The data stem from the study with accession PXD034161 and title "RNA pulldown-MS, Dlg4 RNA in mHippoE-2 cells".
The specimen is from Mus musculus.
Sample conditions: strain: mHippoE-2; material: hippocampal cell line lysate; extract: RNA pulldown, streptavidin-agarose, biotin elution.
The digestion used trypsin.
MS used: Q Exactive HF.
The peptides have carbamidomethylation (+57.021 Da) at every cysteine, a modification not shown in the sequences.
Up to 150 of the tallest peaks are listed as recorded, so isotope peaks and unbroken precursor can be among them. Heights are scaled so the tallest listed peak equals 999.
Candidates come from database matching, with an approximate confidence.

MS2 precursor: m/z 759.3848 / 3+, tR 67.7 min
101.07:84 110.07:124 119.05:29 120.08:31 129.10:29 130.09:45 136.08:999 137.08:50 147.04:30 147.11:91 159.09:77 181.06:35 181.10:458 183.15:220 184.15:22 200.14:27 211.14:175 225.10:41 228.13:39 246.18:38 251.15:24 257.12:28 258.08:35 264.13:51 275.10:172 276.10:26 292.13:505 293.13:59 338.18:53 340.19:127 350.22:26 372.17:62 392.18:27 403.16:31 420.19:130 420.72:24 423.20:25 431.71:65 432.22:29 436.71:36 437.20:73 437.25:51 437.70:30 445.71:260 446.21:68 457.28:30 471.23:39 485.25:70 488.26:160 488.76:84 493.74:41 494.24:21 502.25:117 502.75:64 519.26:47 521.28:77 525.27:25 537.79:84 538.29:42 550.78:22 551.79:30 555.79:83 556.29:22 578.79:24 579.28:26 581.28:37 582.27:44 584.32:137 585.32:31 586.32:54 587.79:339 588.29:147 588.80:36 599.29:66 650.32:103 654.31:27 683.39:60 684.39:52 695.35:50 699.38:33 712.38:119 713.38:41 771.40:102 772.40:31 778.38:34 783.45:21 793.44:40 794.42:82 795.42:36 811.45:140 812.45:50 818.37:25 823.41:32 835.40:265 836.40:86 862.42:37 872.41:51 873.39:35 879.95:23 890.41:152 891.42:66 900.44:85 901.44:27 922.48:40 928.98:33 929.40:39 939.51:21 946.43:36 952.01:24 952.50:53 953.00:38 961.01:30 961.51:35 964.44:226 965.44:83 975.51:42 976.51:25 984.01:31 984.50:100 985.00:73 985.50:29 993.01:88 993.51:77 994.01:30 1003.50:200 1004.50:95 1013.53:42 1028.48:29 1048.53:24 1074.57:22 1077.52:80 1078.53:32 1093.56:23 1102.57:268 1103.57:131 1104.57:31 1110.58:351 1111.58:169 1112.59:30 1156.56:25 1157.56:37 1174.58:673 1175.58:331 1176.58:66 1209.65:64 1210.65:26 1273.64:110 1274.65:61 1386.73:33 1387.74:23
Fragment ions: 147.11 y1 +K, 246.18 y2 +V, 521.28 y4 +M[Oxidation]Q, 650.32 y5 +E, 778.38 y6 +Q, 835.40 y7 +G, 964.44 y8 +E, 1077.52 y9 +L, 1174.58 y10 +P, 587.79 y10++, 1273.64 y11 +V, 1386.73 y12 +I, 928.98 y16++, 993.01 y17++ +Q, 292.13 b2 +YQ, 420.19 b3 +Q, 519.26 b4 +V, 890.41 b7 +FSH, 445.71 b7++, 1003.50 b8 +I, 502.25 b8++, 1102.57 b9 +V, 551.79 b9++, 129.10 y1-H2O, 130.09 y1-NH3, 457.28 y4-CH4SO, 586.32 y5-CH4SO, 771.40 y7-CH4SO, 818.37 y7-NH3, 900.44 y8-CH4SO, 946.43 y8-H2O, 1013.53 y9-CH4SO, 1110.58 y10-CH4SO, 1156.56 y10-H2O, 1157.56 y10-NH3, 555.79 y10-CH4SO++, 578.79 y10-H2O++, 579.28 y10-NH3++, 1209.65 y11-CH4SO, 961.01 y17-CH4SO++, 984.01 y17-H2O++, 984.50 y17-NH3++, 1048.53 y18-NH3++, 275.10 b2-NH3, 403.16 b3-NH3, 872.41 b7-H2O, 873.39 b7-NH3, 436.71 b7-H2O++, 437.20 b7-NH3++, 493.74 b8-NH3++, 712.38 b12-H2O++, 264.13 a2, 862.42 a7, 1074.57 a9, 183.15 int(PL-CO), 200.14 int(QV-CO), 211.14 int(PL), 225.10 int(SH), 228.13 int(QV), 251.15 int(HI), 257.12 int(QQ), 338.18 int(SHI), 340.19 int(PLE), 350.22 int(HIV), 372.17 int(FSH), 437.25 int(SHIV), 471.23 int(VFSH), 485.25 int(FSHI), 525.27 int(PLEGQ), 654.31 int(PLEGQE), 101.07 immonium Q, 110.07 immonium H, 120.08 immonium F, 136.08 immonium Y, 137.08 immonium Y isotope, 184.15 int(PL-CO) isotope, 276.10 b2-NH3 isotope, 293.13 b2 isotope, 437.70 b7-NH3++ isotope, 446.21 b7++ isotope, 494.24 b8-NH3++ isotope, 502.75 b8++ isotope, 556.29 y10-CH4SO++ isotope, 588.29 y10++ isotope, 588.80 y10++ 2nd isotope, 772.40 y7-CH4SO isotope, 836.40 y7 isotope, 891.42 b7 isotope, 901.44 y8-CH4SO isotope, 961.51 y17-CH4SO++ isotope, 965.44 y8 isotope, 985.00 y17-NH3++ isotope, 985.50 y17-NH3++ 2nd isotope, 993.51 y17++ isotope, 994.01 y17++ 2nd isotope, 1004.50 b8 isotope, 1078.53 y9 isotope, 1103.57 b9 isotope, 1104.57 b9 2nd isotope, 1111.58 y10-CH4SO isotope, 1112.59 y10-CH4SO 2nd isotope, 1175.58 y10 isotope, 1176.58 y10 2nd isotope, 1210.65 y11-CH4SO isotope, 1274.65 y11 isotope, 1387.74 y12 isotope
Best hit: YQQVFSHIVPLEGQEM[Oxidation]QVK - 99%
Elemental formula: C102H158N26O31S; Theoretical neutral mass: 2275.1307 Da; Share of listed intensity explained: 80%; Bonds covered: 14 of 18; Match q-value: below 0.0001; Protein match: Zinc finger CCHC domain-containing protein 8 (Zcchc8, Q9CYA6); Taxon: Mus musculus; Stretches of unproven order: Y1-Q2, F5-H7, M16-Q17